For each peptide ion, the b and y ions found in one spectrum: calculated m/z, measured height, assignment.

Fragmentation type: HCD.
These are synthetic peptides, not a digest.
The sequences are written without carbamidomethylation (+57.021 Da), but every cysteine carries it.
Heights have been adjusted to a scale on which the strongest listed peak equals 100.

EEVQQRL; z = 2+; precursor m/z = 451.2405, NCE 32
544.320 (100) <y4>
643.389 (67) <y5>
416.262 (59) <y3>
259.092 (23) <b2>
288.203 (21) <y2>
132.102 (7) <y1>
772.431 (7) <y6>
272.664 (3) <y4++>
322.198 (3) <y5++>

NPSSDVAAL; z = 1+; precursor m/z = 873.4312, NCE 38
212.103 (100) <b2>
501.194 (67) <b5>
299.135 (18) <b3>
600.262 (17) <b6>
203.139 (7) <y2>
386.167 (6) <b4>
671.299 (5) <b7>
132.102 (3) <y1>
274.176 (2) <y3>

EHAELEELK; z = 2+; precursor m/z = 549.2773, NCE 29
831.446 (100) <y7>
267.109 (59) <b2>
484.756 (49) <y8++>
260.197 (39) <y2>
760.409 (29) <y6>
147.113 (27) <y1>
631.366 (21) <y5>
838.358 (19) <b7>
338.146 (16) <b3>
518.282 (13) <y4>
709.315 (11) <b6>
389.239 (10) <y3>
580.273 (9) <b5>
467.188 (7) <b4>
951.442 (6) <b8>

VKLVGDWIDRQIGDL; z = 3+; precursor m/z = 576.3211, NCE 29
798.451 (100) <b7>
132.102 (61) <y1>
816.421 (39) <y7>
655.864 (32) <b11++>
247.129 (29) <y2>
712.406 (21) <b12++>
228.171 (19) <b2>
341.255 (13) <b3>
612.372 (11) <b6>
740.917 (11) <b13++>
304.150 (10) <y3>
440.323 (8) <b4>
701.394 (7) <y6>
929.505 (6) <y8>
399.729 (5) <b7++>
417.234 (4) <y4>
591.835 (4) <b10++>
497.345 (2) <b5>
911.535 (2) <b8>
1026.562 (2) <b9>
456.271 (1) <b8++>
465.256 (1) <y8++>